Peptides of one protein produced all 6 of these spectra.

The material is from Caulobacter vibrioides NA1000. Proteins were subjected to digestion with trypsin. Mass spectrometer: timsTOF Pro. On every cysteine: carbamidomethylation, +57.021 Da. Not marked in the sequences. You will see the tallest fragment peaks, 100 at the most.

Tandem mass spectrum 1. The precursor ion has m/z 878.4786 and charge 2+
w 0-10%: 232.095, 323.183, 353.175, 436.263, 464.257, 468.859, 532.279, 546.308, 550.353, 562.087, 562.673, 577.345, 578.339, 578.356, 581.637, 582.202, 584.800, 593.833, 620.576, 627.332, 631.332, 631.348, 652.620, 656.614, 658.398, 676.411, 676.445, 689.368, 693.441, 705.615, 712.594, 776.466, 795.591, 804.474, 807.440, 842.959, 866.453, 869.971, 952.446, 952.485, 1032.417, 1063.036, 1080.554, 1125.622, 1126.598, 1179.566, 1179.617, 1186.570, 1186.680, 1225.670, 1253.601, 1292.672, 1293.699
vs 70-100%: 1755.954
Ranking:
- AAAHLIVQSAYVTAGQR (prob. 99%)
Peak identities: 436.263 [a5] | 464.257 [b5] | 532.279 [y5] | 577.345 [b6] | 631.348 [y6] | 658.398 [b7-H2O] | 676.411 [b7] | 804.474 [b8] | 807.440 [y15(2+)] | 842.959 [y16(2+)] | 869.971 [precursor-NH3(2+)] | 952.485 [y9] | 1080.554 [y10] | 1125.622 [b11] | 1179.617 [y11] | 1292.672 [y12] | 1755.954 [precursor]

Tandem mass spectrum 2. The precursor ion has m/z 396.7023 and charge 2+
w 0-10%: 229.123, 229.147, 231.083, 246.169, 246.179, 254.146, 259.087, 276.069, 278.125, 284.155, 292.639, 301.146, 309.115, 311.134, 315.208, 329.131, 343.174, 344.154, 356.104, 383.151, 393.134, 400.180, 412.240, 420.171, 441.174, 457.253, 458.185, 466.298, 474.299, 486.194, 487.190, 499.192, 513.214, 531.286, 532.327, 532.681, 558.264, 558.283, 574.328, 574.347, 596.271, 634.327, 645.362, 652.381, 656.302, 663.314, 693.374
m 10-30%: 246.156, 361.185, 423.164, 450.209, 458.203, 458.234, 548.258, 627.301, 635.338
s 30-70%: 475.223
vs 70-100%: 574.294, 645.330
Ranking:
- FAVNDAR (prob. 99%)
Peak identities: 246.156 [y2] | 343.174 [y3-H2O] | 344.154 [y3-NH3] | 361.185 [y3] | 400.180 [internal AVND] | 458.203 [y4-NH3] | 475.223 [y4] | 574.294 [y5] | 645.330 [y6]

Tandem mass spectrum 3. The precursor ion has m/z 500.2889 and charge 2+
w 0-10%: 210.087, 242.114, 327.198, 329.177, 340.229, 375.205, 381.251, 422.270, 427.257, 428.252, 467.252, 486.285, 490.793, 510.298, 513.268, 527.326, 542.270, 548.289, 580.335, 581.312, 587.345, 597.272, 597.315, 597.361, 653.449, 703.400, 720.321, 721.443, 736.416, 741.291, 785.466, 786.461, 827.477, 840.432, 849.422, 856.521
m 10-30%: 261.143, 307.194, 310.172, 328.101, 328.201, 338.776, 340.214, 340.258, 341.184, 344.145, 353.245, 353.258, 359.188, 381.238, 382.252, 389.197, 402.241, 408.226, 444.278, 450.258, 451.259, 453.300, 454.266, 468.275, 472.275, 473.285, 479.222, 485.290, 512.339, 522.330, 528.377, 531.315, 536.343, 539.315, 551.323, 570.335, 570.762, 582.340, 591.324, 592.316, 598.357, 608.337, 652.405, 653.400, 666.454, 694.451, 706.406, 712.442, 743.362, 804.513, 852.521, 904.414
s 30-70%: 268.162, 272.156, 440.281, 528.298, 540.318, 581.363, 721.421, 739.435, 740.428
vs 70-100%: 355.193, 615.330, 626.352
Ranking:
- SALLSPGLIE (prob. 99%)
Peak identities: 242.114 [internal SPG] | 261.143 [y2] | 268.162 [internal PGL] | 272.156 [b3] | 355.193 [internal LSPG] | 381.251 [internal PGLI] | 444.278 [a5] | 454.266 [b5-H2O] | 472.275 [b5] | 510.298 [y5-H2O] | 528.298 [y5] | 551.323 [b6-H2O] | 597.315 [y6-H2O] | 598.357 [a7] | 608.337 [b7-H2O] | 615.330 [y6] | 626.352 [b7] | 721.421 [b8-H2O] | 739.435 [b8] | 852.521 [b9]

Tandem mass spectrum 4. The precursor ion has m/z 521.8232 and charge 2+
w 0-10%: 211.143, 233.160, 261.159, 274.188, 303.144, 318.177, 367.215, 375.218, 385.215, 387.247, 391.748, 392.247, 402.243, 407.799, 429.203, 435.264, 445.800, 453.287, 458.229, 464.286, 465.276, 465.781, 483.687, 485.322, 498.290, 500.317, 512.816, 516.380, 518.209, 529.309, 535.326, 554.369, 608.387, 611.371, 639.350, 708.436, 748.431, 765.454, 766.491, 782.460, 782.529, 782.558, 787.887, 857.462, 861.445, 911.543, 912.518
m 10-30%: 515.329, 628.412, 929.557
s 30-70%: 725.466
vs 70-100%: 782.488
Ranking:
- IFGPLLQVR (prob. 99%)
Peak identities: 211.143 [internal PL] | 261.159 [b2] | 274.188 [y2] | 318.177 [b3] | 385.215 [y3-NH3] | 391.748 [y7(2+)] | 402.243 [y3] | 465.276 [y8(2+)] | 512.816 [precursor-H2O(2+)] | 515.329 [y4] | 628.412 [y5] | 708.436 [y6-NH3] | 725.466 [y6] | 765.454 [y7-NH3] | 782.488 [y7] | 912.518 [y8-NH3] | 929.557 [y8]

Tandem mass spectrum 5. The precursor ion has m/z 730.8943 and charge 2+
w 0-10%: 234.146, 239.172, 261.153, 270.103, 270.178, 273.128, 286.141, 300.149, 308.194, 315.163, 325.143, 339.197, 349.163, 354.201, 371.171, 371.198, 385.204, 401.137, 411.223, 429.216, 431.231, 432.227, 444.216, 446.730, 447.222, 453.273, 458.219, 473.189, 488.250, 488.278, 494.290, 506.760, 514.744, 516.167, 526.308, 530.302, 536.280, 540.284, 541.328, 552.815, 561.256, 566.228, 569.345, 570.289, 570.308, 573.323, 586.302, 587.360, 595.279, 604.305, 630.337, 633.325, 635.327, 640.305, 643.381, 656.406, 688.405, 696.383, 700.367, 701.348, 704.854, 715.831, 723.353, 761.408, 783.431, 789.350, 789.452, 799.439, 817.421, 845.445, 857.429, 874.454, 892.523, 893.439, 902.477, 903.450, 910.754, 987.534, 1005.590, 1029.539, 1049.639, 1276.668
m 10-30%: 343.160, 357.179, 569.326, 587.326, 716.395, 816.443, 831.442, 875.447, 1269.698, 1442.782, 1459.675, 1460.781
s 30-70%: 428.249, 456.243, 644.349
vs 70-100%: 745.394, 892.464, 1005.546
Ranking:
- ALDGVLFTGGVQAGR (prob. 99%)
Peak identities: 286.141 [internal LDG] | 315.163 [internal TGGV] | 357.179 [b4] | 428.249 [a5] | 431.231 [y4] | 446.730 [y9(2+)] | 456.243 [b5] | 530.302 [y5] | 552.815 [y11(2+)] | 569.326 [b6] | 570.308 [y6-NH3] | 587.326 [y6] | 644.349 [y7] | 688.405 [a7] | 716.395 [b7] | 745.394 [y8] | 799.439 [b8-H2O] | 874.454 [b9] | 875.447 [y9-NH3] | 892.464 [y9] | 987.534 [y10-H2O] | 1005.546 [y10] | 1276.668 [y13] | 1460.781 [precursor]

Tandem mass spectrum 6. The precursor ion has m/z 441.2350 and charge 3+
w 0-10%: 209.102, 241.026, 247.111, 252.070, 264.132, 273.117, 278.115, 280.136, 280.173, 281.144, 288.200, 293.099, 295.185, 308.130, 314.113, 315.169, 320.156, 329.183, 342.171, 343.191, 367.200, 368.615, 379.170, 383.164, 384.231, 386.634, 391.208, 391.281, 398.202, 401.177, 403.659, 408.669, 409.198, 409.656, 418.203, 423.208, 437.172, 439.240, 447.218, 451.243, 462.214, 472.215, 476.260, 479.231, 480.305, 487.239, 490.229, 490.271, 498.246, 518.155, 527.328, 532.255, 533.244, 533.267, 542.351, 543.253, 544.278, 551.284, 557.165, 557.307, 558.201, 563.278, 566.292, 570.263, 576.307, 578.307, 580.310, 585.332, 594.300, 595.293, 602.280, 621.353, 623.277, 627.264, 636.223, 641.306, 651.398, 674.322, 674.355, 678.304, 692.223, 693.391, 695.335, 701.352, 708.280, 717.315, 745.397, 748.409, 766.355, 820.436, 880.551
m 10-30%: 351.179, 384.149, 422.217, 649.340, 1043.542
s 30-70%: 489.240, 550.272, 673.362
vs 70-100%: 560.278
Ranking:
- AHAAAQVLAAQDR (prob. 99%)
Peak identities: 209.102 [b2] | 273.117 [y2-NH3] | 280.136 [b3] | 351.179 [b4] | 401.177 [y3-NH3] | 418.203 [y3] | 422.217 [b5] | 472.215 [y4-NH3] | 489.240 [y4] | 532.255 [b6-H2O] | 533.244 [b6-NH3] | 543.253 [y5-NH3] | 550.272 [b6] | 557.307 [y11(2+)] | 560.278 [y5] | 649.340 [b7] | 673.362 [y6] | 745.397 [b8-NH3]

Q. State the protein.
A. N-succinylglutamate 5-semialdehyde dehydrogenase 1 (astD1, Q9AAL5).

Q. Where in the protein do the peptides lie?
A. FAVNDAR (20-26), ALDGVLFTGGVQAGR (201-215), AAAHLIVQSAYVTAGQR (249-265), AHAAAQVLAAQDR (313-325), SALLSPGLIE (344-353), IFGPLLQVR (364-372).

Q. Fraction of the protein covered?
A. Together they cover 71 out of 472 residues (15%).